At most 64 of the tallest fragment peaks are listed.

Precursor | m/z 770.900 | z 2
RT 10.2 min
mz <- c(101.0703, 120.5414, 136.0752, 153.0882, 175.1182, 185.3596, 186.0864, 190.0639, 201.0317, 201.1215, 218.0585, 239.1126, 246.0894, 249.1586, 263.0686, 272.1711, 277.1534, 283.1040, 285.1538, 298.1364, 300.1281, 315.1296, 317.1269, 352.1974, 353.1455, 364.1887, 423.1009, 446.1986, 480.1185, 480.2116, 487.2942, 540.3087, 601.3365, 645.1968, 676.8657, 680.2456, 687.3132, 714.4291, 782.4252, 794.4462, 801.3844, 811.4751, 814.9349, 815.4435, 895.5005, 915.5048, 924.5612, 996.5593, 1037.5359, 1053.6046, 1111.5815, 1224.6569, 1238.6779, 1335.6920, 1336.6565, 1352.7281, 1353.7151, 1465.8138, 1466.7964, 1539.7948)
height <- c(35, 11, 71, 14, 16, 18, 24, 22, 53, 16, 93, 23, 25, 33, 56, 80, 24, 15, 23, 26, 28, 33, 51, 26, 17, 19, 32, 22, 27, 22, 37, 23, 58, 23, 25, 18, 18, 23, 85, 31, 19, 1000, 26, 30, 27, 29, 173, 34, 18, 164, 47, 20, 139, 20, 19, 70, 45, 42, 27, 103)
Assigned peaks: y1 +R = 175.12 | y7 = 782.43 | y8 +L = 895.50 | y9 +T = 996.56 | y10 +D = 1111.58 | y11 +L = 1224.66 | b2 +MN = 246.09 | b3 +A = 317.13 | Q immonium = 101.07
Peptide: MNALDTLGQTALHR
Confidence in the match: 90%
Monoisotopic mass: 1539.7828 Da | Explained intensity: 10% | Cleavages seen: 7 of 13 | Order taken from the database: M1-N2, G8-H13
Likely interfering peptide: GC[+57.0215]M[+15.9949]DSIYLNGQELPLNSKPR [z=3] - b2 = 218.06 | y2 = 272.17 | b4 = 480.12 | y4 = 487.29 | y5 = 601.34 | y7 = 811.48 | y8 = 924.56 | y9 = 1053.60 | y11 = 1238.68 | y12 = 1352.73 | y13 = 1465.81

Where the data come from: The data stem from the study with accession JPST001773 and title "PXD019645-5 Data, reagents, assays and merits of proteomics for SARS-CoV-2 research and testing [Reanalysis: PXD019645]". Digestion of the proteins employed trypsin. The instrument was Orbitrap Fusion Lumos.